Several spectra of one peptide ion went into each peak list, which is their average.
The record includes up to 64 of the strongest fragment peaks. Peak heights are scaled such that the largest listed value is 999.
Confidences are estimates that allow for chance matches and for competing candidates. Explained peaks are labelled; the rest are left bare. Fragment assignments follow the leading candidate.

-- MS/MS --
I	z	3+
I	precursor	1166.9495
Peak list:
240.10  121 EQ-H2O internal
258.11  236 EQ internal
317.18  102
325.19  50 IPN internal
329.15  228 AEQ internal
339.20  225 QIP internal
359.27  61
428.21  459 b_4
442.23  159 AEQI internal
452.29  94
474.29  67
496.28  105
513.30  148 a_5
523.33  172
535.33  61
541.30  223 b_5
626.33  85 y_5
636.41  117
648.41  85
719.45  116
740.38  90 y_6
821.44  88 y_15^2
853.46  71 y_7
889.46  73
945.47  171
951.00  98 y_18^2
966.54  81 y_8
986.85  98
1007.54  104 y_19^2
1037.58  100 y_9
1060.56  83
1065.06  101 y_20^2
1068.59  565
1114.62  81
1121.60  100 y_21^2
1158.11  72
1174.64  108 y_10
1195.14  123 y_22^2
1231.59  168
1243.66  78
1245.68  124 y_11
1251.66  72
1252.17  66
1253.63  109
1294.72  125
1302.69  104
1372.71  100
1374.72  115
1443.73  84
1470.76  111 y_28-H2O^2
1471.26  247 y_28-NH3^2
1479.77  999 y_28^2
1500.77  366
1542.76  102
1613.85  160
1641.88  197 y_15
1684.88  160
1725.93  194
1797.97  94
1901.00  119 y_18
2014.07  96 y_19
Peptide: VAEQIPNGSTLFIDIGTTPEAVAHALLNHSNLR (confidence 0.99)
Elemental formula: C154H248N44O49
Intensity explained: 54%
Protein: Glycerol-3-phosphate regulon repressor (glpR, P0ACL0)
Position in protein: 85-117
Protein's organism: Escherichia coli

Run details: Sampled organism(s): Escherichia coli. The technique used to fragment the peptides was HCD.